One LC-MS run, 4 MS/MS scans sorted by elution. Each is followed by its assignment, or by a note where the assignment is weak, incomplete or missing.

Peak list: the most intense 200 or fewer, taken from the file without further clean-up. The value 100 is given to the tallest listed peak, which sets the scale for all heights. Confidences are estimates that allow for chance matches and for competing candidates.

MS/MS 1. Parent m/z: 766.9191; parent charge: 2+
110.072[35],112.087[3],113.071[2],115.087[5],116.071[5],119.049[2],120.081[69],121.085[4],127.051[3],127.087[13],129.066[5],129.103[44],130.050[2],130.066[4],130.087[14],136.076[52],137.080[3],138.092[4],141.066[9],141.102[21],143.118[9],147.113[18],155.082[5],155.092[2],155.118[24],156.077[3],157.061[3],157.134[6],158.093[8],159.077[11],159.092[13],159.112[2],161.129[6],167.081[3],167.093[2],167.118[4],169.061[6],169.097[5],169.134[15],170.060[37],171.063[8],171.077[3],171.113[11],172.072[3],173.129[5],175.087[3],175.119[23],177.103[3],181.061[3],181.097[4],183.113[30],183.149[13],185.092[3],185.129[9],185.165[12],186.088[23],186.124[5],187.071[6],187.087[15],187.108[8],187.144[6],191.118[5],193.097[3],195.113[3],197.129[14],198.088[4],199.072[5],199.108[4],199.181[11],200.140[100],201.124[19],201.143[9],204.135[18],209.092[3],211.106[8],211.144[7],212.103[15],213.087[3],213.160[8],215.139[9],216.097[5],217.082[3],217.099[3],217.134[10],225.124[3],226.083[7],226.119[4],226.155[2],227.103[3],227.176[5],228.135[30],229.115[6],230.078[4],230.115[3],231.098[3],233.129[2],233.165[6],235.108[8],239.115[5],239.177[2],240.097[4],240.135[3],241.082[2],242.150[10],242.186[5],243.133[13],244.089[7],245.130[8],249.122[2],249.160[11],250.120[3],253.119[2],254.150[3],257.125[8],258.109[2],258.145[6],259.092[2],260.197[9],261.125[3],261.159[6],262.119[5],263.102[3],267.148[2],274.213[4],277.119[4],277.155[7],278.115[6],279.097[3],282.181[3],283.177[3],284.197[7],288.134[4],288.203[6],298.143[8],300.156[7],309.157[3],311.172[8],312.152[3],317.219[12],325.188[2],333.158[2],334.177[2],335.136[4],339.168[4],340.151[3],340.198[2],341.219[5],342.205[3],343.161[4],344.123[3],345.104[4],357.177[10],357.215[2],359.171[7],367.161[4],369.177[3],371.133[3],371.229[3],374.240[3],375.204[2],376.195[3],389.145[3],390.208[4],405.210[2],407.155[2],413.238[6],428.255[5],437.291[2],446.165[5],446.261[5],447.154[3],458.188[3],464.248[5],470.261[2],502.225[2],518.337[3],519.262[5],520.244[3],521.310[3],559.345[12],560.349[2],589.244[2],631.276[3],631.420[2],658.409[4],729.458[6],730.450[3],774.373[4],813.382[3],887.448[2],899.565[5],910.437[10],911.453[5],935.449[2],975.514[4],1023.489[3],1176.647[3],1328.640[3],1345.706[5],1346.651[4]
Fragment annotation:
ion	m/z
a2	200.140
imm(Y)	136.076
y1-H2O	129.103
b2	228.135
y1	147.113
y1-NH3	130.087
y4	559.345
int. GLA	242.150
b3	357.177
a2 isotope	201.143
y2	260.197
b2-NH3	211.106
int. LAV	284.197
int. LE(+57.02)I	413.238
y6	729.458
y3-H2O	428.255
y2-H2O	242.186
y3	446.261
int. GLAV	341.219
b3-H2O	339.168
int. NYG	335.136
y5	658.409
imm(Y) isotope	137.080
b3-NH3	340.151
int. ENY-H2O	389.145
int. IENY	520.244
int. YGL	334.177
int. YGLA	405.210
int. ENY	407.155
int. AVLE(+57.02)	470.261
y4 isotope	560.349
Peptide call: NIENYGLAVLE(+57.02)IK (confidence 0.65); else NIENYGLAVLEIK(+57.02) (confidence 0.05)
Localization is not certain.

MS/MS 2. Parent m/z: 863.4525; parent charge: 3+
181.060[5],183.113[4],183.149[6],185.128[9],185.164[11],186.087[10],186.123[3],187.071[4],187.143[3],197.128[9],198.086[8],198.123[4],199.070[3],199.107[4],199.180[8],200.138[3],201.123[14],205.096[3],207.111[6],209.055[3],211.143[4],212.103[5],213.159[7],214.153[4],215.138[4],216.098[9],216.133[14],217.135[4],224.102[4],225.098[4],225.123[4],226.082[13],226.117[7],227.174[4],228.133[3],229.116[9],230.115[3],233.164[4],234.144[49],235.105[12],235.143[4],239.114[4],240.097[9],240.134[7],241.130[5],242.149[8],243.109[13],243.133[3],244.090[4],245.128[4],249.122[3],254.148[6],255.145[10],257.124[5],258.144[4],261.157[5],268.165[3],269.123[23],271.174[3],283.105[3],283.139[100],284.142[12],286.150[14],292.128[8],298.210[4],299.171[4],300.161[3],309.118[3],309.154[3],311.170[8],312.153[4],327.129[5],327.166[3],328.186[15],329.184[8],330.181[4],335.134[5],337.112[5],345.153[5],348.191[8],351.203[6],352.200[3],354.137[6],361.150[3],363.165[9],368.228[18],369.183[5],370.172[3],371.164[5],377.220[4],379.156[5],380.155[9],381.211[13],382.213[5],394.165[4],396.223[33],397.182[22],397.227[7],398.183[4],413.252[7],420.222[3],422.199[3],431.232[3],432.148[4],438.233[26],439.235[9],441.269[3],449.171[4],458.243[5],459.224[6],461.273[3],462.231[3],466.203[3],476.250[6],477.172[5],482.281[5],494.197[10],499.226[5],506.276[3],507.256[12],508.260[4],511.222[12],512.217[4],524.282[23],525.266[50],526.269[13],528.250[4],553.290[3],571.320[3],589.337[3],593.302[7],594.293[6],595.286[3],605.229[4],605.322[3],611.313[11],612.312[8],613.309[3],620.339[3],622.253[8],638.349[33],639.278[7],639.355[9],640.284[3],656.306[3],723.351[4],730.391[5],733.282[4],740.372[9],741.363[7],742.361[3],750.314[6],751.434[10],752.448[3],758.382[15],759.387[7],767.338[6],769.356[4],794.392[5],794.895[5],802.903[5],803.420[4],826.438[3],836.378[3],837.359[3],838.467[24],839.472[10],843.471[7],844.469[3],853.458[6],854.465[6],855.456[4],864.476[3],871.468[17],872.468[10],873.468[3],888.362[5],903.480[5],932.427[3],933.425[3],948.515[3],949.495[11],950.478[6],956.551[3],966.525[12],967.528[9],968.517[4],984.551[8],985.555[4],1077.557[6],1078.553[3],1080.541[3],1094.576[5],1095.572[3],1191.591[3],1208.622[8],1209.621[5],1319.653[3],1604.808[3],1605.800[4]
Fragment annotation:
ion	m/z
b3	283.139
y5	525.266
y2	234.144
y6	638.349
b4	396.223
y4	438.233
y8	838.467
int. PGN	269.123
b5	524.282
int. PGNQ	397.182
a4	368.228
b8	871.468
b7	758.382
int. SI	201.123
y2-H2O	216.133
int. NQ	243.109
y5 isotope	526.269
y3	381.211
b5-NH3	507.256
b3 isotope	284.142
int. PGNQN	511.222
int. SF	235.105
y9	966.525
y9-NH3	949.495
b6	611.313
int. GQ	186.087
y8 isotope	839.472
y7	751.434
a3	255.145
b8 isotope	872.468
int. QS	216.098
y4 isotope	439.235
y9 isotope	967.528
int. QSF	363.165
y6 isotope	639.355
b7-H2O	740.372
int. SGF	292.128
int. SFL	348.191
int. QS-H2O	198.086
int. QI	242.149
b6 isotope	612.312
y11	1208.622
b9	984.551
int. LL-CO	199.180
b7 isotope	759.387
a8	843.471
b6-H2O	593.302
b4 isotope	397.227
int. LSG-H2O	240.134
y10-NH3	1077.557
int. IQSF	476.250
b8-H2O isotope	854.465
b8-H2O	853.458
int. SF-CO	207.111
int. LP-CO	183.149
b6-NH3	594.293
y15-NH3 2+ isotope	794.895
y11 isotope	1209.621
a7	730.391
int. QNQ	371.164
y10	1094.576
int. QNQQ	499.226
y15-NH3 2+	794.392
int. FL	261.157
int. QSF-H2O	345.153
y15 2+	802.903
y3 isotope	382.213
int. QQ	257.124
int. LL	227.174
int. LSG	258.144
int. FL-CO	233.164
b9 isotope	985.555
y2-H2O isotope	217.135
int. LP	211.143
int. SFL-H2O	330.181
b15-NH3	1605.800
int. GQI	299.171
int. PGNQ isotope	398.183
int. QI-CO	214.153
b5-NH3 isotope	508.260
int. SI-H2O	183.113
y10 isotope	1095.572
int. GF	205.096
y9-H2O	948.515
b5-H2O	506.276
y15	1604.808
y4-H2O	420.222
a8 isotope	844.469
y11-NH3	1191.591
y6-H2O	620.339
int. SFLL	461.273
b8 2nd isotope	873.468
a9	956.551
y12-NH3	1319.653
int. LPG	268.165
y10-NH3 isotope	1078.553
Peptide call: PGQIQSFLLPGNQNQQSILSGFSK (confidence 0.99)
Formula: C115H182N32O36
Explained intensity: 66%
Order not shown by the fragments: P1-Q3, P10-Q13, S23-K24

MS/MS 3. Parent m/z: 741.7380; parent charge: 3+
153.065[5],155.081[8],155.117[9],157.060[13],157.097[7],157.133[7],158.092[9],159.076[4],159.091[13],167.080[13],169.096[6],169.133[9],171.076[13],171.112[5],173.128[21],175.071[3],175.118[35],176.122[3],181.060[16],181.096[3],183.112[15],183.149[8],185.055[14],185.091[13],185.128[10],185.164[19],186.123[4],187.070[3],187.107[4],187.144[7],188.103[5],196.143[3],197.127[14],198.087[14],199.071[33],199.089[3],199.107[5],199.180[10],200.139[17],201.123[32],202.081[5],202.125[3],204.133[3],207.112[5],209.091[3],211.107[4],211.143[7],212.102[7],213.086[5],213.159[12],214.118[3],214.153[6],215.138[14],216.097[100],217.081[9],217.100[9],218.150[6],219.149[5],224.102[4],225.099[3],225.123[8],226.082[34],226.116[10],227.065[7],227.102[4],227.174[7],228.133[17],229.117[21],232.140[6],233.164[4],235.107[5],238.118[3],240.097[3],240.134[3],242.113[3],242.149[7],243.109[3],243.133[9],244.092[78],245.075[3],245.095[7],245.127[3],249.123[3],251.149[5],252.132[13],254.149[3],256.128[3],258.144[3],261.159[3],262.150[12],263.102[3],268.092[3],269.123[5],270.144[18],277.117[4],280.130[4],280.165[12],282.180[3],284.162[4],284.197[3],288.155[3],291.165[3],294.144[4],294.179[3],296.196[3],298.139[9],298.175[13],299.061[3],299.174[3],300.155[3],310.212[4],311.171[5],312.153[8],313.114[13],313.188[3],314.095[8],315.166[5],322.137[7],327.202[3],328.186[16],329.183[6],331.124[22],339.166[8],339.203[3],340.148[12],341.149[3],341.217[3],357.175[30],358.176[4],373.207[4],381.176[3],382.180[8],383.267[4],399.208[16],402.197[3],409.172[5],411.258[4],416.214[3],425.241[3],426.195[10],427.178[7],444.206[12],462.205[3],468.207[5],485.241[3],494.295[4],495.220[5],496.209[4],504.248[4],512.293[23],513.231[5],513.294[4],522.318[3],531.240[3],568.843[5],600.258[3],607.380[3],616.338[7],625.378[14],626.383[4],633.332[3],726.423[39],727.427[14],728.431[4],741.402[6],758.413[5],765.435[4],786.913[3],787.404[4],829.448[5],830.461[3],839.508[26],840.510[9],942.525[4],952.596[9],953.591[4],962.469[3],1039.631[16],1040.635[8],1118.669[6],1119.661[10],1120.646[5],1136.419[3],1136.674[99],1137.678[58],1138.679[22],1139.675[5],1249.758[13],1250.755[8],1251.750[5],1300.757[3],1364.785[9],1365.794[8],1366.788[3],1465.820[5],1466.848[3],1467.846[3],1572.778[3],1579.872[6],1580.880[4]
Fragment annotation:
ion	m/z
a2	216.097
y10	1136.674
b2	244.092
y10 isotope	1137.678
y6	726.423
y1	175.118
b2-H2O	226.082
int. TN(+0.98)-H2O	199.071
int. LS	201.123
b3	357.175
y7	839.508
y4	512.293
int. NTN(+0.98)	331.124
y10 2nd isotope	1138.679
int. N(+0.98)L	229.117
int. LS-CO	173.128
int. LSS-H2O	270.144
int. IN	228.133
int. IN-CO	200.139
y3	399.208
y9	1039.631
int. LS-H2O	183.112
y6 isotope	727.427
int. IT	215.138
y5	625.378
int. IT-H2O	197.127
int. NTN(+0.98)-H2O	313.114
int. SS-H2O	157.060
int. PS	185.091
y11	1249.758
int. PS-H2O	167.080
int. LPS	298.175
b3-NH3	340.148
b4	444.206
y2	262.150
int. LPS-H2O	280.165
b4-H2O	426.195
int. LI-CO	199.180
y7 isotope	840.510
y8	952.596
y12	1364.785
y1-NH3	158.092
a2 isotope	217.100
int. EL	243.133
int. TN(+0.98)	217.081
b3-H2O	339.166
y12 isotope	1365.794
int. LP-CO	183.149
y11 isotope	1250.755
int. EL-H2O	225.123
y3-NH3	382.180
y9 isotope	1040.635
int. IT-CO	187.144
b2-NH3	227.065
int. LI	227.174
b4-NH3	427.178
int. PS-CO	157.097
b2 isotope	245.095
int. LP	211.143
a3	329.183
y10-H2O	1118.669
y14	1579.872
y13	1465.820
y10 3rd isotope	1139.675
int. LH	251.149
b5-H2O	513.231
y11 2nd isotope	1251.750
y10 2+	568.843
int. SIN	315.166
b3 isotope	358.176
y5 isotope	626.383
y4 isotope	513.294
int. LPSL	411.258
y6 2nd isotope	728.431
y8 isotope	953.591
y14 isotope	1580.880
b5	531.240
int. SS	175.071
int. LSS	288.155
int. SSIN	402.197
y5 2+	313.188
int. HS	225.099
b3-NH3 isotope	341.149
y1 isotope	176.122
int. LS isotope	202.125
y12 2nd isotope	1366.788
a4	416.214
Peptide call: NELSSINTN(+0.98)LPSLITILHSR (confidence 0.90); else NELSSIN(+0.98)TNLPSLITILHSR (confidence 0.05)
Localization is not certain.
Formula: C96H163N27O33
Explained intensity: 68%
Order not shown by the fragments: N1-E2

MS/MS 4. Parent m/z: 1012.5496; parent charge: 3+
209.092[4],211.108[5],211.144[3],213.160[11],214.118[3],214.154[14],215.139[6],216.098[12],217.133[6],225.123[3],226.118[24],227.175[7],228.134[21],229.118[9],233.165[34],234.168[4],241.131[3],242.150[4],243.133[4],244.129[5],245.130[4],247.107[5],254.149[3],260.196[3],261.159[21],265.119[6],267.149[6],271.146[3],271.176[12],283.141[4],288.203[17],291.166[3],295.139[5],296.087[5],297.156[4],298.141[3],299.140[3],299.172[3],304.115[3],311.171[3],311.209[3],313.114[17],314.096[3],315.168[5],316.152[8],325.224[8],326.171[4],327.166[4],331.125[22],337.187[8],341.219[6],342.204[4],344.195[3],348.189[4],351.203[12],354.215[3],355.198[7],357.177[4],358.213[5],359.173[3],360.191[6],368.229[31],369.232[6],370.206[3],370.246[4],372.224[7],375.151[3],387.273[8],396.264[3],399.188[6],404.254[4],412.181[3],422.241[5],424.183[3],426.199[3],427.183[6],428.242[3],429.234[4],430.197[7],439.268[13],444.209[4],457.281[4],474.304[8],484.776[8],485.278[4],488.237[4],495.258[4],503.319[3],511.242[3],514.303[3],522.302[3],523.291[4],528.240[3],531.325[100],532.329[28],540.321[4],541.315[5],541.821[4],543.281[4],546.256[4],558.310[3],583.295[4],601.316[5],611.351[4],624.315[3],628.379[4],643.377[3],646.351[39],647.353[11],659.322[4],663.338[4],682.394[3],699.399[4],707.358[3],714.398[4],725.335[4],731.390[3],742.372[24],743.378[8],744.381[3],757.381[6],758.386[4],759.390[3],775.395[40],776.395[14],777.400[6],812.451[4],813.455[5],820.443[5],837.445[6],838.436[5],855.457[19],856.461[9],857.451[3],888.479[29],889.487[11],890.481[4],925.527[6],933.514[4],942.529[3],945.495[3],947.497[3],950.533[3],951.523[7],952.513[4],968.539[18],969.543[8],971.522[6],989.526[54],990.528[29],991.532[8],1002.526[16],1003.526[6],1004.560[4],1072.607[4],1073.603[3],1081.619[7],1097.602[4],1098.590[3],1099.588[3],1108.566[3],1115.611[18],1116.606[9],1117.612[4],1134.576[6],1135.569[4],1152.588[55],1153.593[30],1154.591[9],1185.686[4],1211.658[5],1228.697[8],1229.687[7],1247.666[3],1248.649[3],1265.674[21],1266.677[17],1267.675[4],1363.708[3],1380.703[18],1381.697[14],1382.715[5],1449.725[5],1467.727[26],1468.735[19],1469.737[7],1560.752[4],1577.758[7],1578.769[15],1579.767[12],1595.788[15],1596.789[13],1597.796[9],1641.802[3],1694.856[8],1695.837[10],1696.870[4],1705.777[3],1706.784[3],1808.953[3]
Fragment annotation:
ion	m/z
y5	531.325
y10	1152.588
y9	989.526
y7	775.395
y6	646.351
a2	233.165
int. PVK(+43.01)	368.229
y10 isotope	1153.593
y8	888.479
y9 isotope	990.528
y5 isotope	532.329
y13	1467.727
int. GSV-H2O	226.118
int. QSD	331.125
int. VQ	228.134
b2	261.159
y11	1265.674
y13 isotope	1468.735
b10	1115.611
y12	1380.703
y2	288.203
int. QSD-H2O	313.114
y11 isotope	1266.677
b9	1002.526
y14-NH3	1578.769
y14	1595.788
y12 isotope	1381.697
y7 isotope	776.395
y14 isotope	1596.789
b4-H2O	439.268
int. QS	216.098
y2-NH3	271.176
y14-NH3 isotope	1579.767
y6 isotope	647.353
y8 isotope	889.487
int. LV	213.160
int. DL	229.118
b10 isotope	1116.606
y14 2nd isotope	1597.796
y10 2nd isotope	1154.591
y4	474.304
y15	1694.856
b11	1228.697
int. SDL	316.152
y3	387.273
y9 2nd isotope	991.532
int. LL	227.175
int. VQSD	430.197
y13 2nd isotope	1469.737
int. TL	215.139
b9 isotope	1003.526
y10-H2O	1134.576
int. PVK(+43.01) isotope	369.232
y9-H2O	971.522
int. YT	265.119
int. LVQ	341.219
y7 2nd isotope	777.400
y7-H2O	757.381
y13-H2O	1449.725
int. GSV	244.129
y6-NH3 2+	315.168
b11-NH3	1211.658
int. YT-H2O	247.107
b3	358.213
int. SDLL	429.234
a2 isotope	234.168
b4	457.281
int. QSDL	444.209
y11 2nd isotope	1267.675
int. DLL	342.204
b10-H2O	1097.602
y10-H2O isotope	1135.569
b5-NH3	611.351
y3-NH3	370.246
y7-H2O isotope	758.386
b5	628.379
b10 2nd isotope	1117.612
int. LE	243.133
y17-NH3 2+	952.513
b17-H2O 2+	933.514
b10-NH3	1098.590
b6-NH3	682.394
b10-NH3 isotope	1099.588
y11-H2O	1247.666
int. SDL-H2O	298.141
int. ATSD	375.151
y5-NH3	514.303
y7-H2O 2nd isotope	759.390
b10 2+	558.310
int. K(+43.01)AT	344.195
b17 2+	942.529
y11-NH3	1248.649
int. LP	211.144
int. LE-H2O	225.123
int. TSD	304.115
Peptide call: FLPVK(+43.01)ATSDLLLVQSDLYTLEDGSVIR (confidence 0.90)
Formula: C137H223N33O44
Explained intensity: 69%
Order not shown by the fragments: F1-L2, A6-D9, I26-R27

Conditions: Protein cleavage by trypsin. Spectra were acquired by HCD fragmentation.